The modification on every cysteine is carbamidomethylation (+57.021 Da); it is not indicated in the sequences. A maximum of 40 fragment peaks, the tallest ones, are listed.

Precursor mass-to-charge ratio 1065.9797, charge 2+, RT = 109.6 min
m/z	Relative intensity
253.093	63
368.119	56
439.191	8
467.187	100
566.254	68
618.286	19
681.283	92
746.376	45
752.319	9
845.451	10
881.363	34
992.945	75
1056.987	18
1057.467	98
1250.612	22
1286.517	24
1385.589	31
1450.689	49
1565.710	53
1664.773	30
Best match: HDDVVDAEFEEVKDNNKQ
Confidence: near certain
Mods: none
Monoisotopic mass: 2129.9502 Da
Mass error: -2.5 ppm
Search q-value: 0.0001
Precursor neutral mass: 2129.945 Da
Stretches of unproven order: H1-D2, F9-E11, D14-K17
Labelled peaks:
253.093	b2
368.119	b3
439.191	a4
467.187	b4
566.254	b5
618.286	y5
681.283	b6
746.376	y6
752.319	b7
845.451	y7
881.363	b8
992.945	b17^2
1056.987	precursor-H2O^2
1057.467	precursor-NH3^2
1250.612	y10
1286.517	b11
1385.589	b12
1450.689	y12
1565.710	y13
1664.773	y14

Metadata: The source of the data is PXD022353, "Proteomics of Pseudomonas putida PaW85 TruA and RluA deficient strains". The specimen is from Pseudomonas putida KT2440. Conditions of this sample: strain: PaW85 (KT2440 isogenic); material: whole cells; genotype: truA deletion; medium: M9 glucose + casamino acids; time: mid-log phase. Protein digestion was performed with trypsin. Spectrometer: LTQ Orbitrap XL.